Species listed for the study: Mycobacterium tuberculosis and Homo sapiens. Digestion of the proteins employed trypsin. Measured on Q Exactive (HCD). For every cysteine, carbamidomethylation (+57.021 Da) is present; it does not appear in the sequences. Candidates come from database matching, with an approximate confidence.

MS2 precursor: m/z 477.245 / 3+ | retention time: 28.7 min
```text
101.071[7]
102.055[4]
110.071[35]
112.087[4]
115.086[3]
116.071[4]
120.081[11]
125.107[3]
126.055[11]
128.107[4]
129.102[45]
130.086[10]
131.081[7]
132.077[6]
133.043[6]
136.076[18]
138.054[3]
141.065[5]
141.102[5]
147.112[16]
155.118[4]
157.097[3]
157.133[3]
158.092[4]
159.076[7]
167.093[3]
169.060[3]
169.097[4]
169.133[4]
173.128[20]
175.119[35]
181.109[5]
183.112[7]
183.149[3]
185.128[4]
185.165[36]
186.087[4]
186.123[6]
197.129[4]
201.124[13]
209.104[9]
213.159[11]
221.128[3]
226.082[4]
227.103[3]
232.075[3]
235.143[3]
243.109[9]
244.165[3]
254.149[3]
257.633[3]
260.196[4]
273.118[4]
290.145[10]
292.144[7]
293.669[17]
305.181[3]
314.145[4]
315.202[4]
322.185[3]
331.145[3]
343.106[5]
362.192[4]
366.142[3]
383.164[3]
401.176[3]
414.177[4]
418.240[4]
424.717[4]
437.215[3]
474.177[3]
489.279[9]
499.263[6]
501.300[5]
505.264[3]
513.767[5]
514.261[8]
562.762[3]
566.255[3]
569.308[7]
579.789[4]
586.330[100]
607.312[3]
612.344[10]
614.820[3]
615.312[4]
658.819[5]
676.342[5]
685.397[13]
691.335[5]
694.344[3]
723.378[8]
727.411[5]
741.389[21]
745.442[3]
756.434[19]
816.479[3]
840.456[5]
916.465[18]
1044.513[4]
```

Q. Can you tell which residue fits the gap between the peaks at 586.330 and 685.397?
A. A difference of 99.067 is observed; it matches valine (V), residue mass 99.068.

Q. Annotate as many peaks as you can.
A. y1 at 175.119 | y2 at 290.145 | y3 at 418.240 | y4 at 489.279 | y5 at 586.330 | y5²⁺ at 293.669 | y6 at 685.397 | y7 at 756.434 | y8 at 916.465 | y10²⁺ at 579.789 | y12²⁺ at 658.819 | b2 at 201.124 | b5 at 514.261 | y1-NH3 at 158.092 | y2-NH3 at 273.118 | y5-NH3 at 569.308 | b2-H2O at 183.112 | b3-H2O at 254.149 | a2 at 173.128 | a3 at 244.165 | int ANQ at 314.145 | int CAV at 331.145 | int SANQ at 401.176 | int ANQC at 474.177 | imm(Q) at 101.071 | imm(R-NH3) at 112.087 | imm(C(cam)) at 133.043

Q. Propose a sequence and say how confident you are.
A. LSANQCAVPAKDR
Match confidence: firm, 99%
Other possibilities: none close

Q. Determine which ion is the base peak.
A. The identity of the m/z 586.330 peak is y5: the last 5 residues (PAKDR), charge 1+.

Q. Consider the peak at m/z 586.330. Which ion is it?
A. The peak at m/z 586.330 is y5: the last 5 residues (PAKDR), charge 1+.

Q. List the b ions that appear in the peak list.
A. b2 and b5.